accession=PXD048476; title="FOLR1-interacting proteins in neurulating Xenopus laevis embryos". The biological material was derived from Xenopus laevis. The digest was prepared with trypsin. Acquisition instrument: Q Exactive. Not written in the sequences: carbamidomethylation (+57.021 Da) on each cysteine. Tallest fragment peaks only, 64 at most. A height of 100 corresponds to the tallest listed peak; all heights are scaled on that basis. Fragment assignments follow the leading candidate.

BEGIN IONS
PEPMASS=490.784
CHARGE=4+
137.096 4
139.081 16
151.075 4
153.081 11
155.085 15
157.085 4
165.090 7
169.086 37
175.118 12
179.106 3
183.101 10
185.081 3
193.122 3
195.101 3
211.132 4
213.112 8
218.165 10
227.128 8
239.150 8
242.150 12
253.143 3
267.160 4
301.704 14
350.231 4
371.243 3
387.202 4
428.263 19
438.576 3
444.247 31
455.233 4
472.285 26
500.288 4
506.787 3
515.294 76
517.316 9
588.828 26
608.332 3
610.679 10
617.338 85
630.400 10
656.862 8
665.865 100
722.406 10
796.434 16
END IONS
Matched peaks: 175.118 y1, 371.243 y3, 428.263 y8++, 515.294 y10++, 588.828 y11++, 665.865 y13++, 444.247 y13+++, 722.406 y14++, 242.150 b2, 517.316 b4, 630.400 b5, 617.338 b12++, 506.787 y10-NH3++, 656.862 y13-H2O++, 500.288 b4-NH3, 608.332 b12-H2O++
Sequence: IQKFLPGFSSGASRLPVR, very high
Matched intensity: 63% | Backbone bonds with an ion: 9 of 17 | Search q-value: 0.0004 | Measured neutral mass: 1959.107 Da